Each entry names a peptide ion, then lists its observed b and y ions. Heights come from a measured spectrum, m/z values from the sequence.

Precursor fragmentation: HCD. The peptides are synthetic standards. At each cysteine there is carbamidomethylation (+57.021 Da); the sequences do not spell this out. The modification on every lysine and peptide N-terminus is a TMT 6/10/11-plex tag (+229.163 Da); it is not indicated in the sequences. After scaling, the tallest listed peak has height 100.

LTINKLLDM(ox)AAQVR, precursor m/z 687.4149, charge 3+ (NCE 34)
175.119 (42) [y1]
274.187 (4) [y2]
343.254 (27) [b1]
402.246 (3) [y3]
444.302 (9) [b2]
473.283 (3) [y4]
514.847 (20) [b5++]
544.320 (16) [y5]
557.386 (11) [b3]
571.389 (34) [b6++]
627.931 (33) [b7++]
685.445 (100) [b8++]
691.356 (20) [y6]
695.408 (2) [y10++]
752.429 (4) [y11++]
758.962 (3) [b9++]
806.383 (4) [y7]
808.971 (2) [y12++]
829.999 (5) [b11++]
859.495 (10) [y13++]
894.029 (8) [b12++]
943.563 (6) [b13++]

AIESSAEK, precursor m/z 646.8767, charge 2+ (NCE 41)
301.207 (100) [b1]
376.276 (68) [y1]
414.291 (43) [b2]
505.318 (25) [y2]
543.334 (40) [b3]
576.355 (19) [y3]
630.366 (22) [b4]
663.387 (17) [y4]
717.398 (23) [b5]
750.419 (40) [y5]
788.435 (22) [b6]
879.462 (29) [y6]
917.478 (27) [b7]
992.546 (24) [y7]

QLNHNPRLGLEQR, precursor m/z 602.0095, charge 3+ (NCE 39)
175.119 (62) [y1]
303.178 (100) [y2]
358.229 (38) [b1]
361.711 (33) [b4++]
418.732 (43) [b5++]
432.220 (5) [y3]
471.313 (24) [b2]
484.785 (19) [y8++]
545.304 (14) [y4]
585.356 (71) [b3]
610.336 (10) [y10++]
630.362 (10) [b9++]
667.358 (10) [y11++]
686.904 (14) [b10++]
715.410 (33) [y6]
722.415 (19) [b4]
723.900 (19) [y12++]
751.425 (67) [b11++]
815.455 (29) [b12++]
836.458 (14) [b5]

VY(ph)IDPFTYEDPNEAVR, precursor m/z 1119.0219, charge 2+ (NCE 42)
175.119 (20) [y1]
274.187 (2) [y2]
329.239 (25) [b1]
345.224 (11) [y3]
474.267 (3) [y4]
572.268 (20) [b2]
588.310 (2) [y5]
685.363 (100) [y6]
800.390 (31) [y7]
1044.500 (1) [b6]
1437.664 (9) [y12]

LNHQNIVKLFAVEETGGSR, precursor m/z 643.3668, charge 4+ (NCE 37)
175.119 (9) [y1]
239.124 (2) [y5++]
262.151 (1) [y2]
297.682 (23) [b3++]
319.172 (4) [y3]
343.254 (10) [b1]
361.711 (71) [b4++]
376.194 (18) [y4]
418.732 (100) [b5++]
457.297 (53) [b2]
469.294 (42) [b8+++]
475.274 (29) [b6++]
477.242 (31) [y5]
506.989 (25) [b9+++]
524.809 (7) [b7++]
556.012 (10) [b10+++]
579.691 (11) [b11+++]
594.356 (54) [b3]
606.284 (29) [y6]
612.714 (2) [b12+++]
655.728 (1) [b13+++]
703.438 (7) [b8++]
722.415 (4) [b4]
735.327 (31) [y7]
759.980 (3) [b9++]
761.925 (26) [y12++]
811.459 (40) [y13++]
833.514 (4) [b10++]
834.395 (17) [y8]
836.458 (3) [b5]
868.001 (14) [y14++]
869.032 (13) [b11++]
905.432 (24) [y9]
918.567 (1) [b12++]
925.023 (27) [y15++]
949.542 (1) [b6]
989.052 (3) [y16++]
1052.501 (13) [y10]
1165.585 (7) [y11]

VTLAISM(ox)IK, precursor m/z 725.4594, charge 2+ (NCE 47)
329.239 (81) [b1]
376.276 (58) [y1]
430.286 (95) [b2]
489.360 (23) [y2]
543.370 (81) [b3]
614.407 (100) [b4]
727.492 (24) [b5]
814.524 (15) [b6]

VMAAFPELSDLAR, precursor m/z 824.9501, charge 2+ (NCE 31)
175.119 (36) [y1]
246.156 (6) [y2]
329.239 (86) [b1]
359.240 (87) [y3]
450.743 (1) [y8++]
460.279 (50) [b2]
474.267 (4) [y4]
531.316 (48) [b3]
561.299 (4) [y5]
602.353 (71) [b4]
674.383 (28) [y6]
749.422 (100) [b5]
803.426 (5) [y7]
900.479 (73) [y8]
975.517 (28) [b7]
1047.547 (32) [y9]
1088.601 (7) [b8]
1118.584 (34) [y10]
1175.633 (4) [b9]
1189.621 (35) [y11]
1290.660 (35) [b10]
1320.662 (76) [y12]
1403.744 (5) [b11]
1474.781 (9) [b12]

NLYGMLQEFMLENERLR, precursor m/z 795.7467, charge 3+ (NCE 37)
175.119 (36) [y1]
222.656 (30) [y3++]
287.177 (3) [y4++]
288.203 (12) [y2]
344.213 (35) [b1]
408.720 (3) [y6++]
444.304 (7) [y3]
457.297 (26) [b2]
465.262 (5) [y7++]
530.782 (6) [y8++]
604.316 (34) [y9++]
620.361 (20) [b3]
668.838 (5) [y10++]
677.382 (61) [b4]
687.390 (10) [y5]
732.867 (6) [y11++]
789.409 (5) [y12++]
808.422 (100) [b5]
816.432 (8) [y6]
854.929 (3) [y13++]
883.440 (15) [y14++]
921.507 (45) [b6]
929.516 (11) [y7]
964.971 (20) [y15++]
1021.514 (14) [y16++]
1049.565 (26) [b7]
1060.557 (10) [y8]
1106.061 (13) [b16++]
1178.608 (24) [b8]
1207.625 (9) [y9]
1325.676 (6) [b9]
1336.668 (5) [y10]
1456.717 (3) [b10]
1464.726 (4) [y11]